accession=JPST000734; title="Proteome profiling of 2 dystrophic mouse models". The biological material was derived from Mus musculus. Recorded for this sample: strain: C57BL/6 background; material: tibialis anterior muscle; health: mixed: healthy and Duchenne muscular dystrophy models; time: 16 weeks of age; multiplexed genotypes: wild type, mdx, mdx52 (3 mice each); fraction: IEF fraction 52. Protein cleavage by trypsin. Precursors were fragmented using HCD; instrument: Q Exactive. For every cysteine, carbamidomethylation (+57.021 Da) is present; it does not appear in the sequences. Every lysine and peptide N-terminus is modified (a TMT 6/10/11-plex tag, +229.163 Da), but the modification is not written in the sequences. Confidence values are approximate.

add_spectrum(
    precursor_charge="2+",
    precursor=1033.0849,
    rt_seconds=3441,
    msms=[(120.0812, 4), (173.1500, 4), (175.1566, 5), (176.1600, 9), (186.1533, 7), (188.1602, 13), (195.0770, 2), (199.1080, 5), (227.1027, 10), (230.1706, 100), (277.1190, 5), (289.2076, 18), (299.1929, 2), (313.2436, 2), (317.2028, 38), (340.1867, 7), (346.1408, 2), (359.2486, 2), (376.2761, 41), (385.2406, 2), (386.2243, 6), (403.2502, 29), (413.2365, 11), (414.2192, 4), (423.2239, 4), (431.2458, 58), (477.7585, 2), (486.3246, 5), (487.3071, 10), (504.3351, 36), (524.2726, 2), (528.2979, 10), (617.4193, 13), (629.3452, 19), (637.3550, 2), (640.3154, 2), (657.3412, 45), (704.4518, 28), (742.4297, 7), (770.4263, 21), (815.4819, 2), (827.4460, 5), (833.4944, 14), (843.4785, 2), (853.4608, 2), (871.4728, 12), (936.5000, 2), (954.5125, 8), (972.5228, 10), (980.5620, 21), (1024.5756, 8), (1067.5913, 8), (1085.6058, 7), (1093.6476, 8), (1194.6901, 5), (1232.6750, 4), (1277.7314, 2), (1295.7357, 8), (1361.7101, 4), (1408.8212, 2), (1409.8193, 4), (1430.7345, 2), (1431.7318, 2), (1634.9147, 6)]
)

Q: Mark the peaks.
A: 376.2761 = y1, 504.3351 = y2, 617.4193 = y3, 704.4518 = y4, 833.4944 = y5, 980.5620 = y6, 1093.6476 = y7, 1194.6901 = y8, 1295.7357 = y9, 1408.8212 = y10, 1634.9147 = y12, 317.2028 = b1, 431.2458 = b2, 528.2979 = b3, 657.3412 = b4, 770.4263 = b5, 871.4728 = b6, 972.5228 = b7, 1085.6058 = b8, 1232.6750 = b9, 1361.7101 = b10, 359.2486 = y1-NH3, 486.3246 = y2-H2O, 487.3071 = y2-NH3, 815.4819 = y5-H2O, 1277.7314 = y9-H2O, 413.2365 = b2-H2O, 414.2192 = b2-NH3, 640.3154 = b4-NH3, 853.4608 = b6-H2O, 954.5125 = b7-H2O, 1067.5913 = b8-H2O, 1430.7345 = b11-H2O, 1431.7318 = b11-NH3, 289.2076 = a1, 403.2502 = a2, 629.3452 = a4, 742.4297 = a5, 843.4785 = a6, 1024.5756 = parent-NH3²⁺, 199.1080 = internal PE-CO, 227.1027 = internal PE, 277.1190 = internal FE, 340.1867 = internal PEL, 120.0812 = immonium F, 230.1706 = cleaved tag

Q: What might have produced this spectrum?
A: SNPELTTLFESIQK - high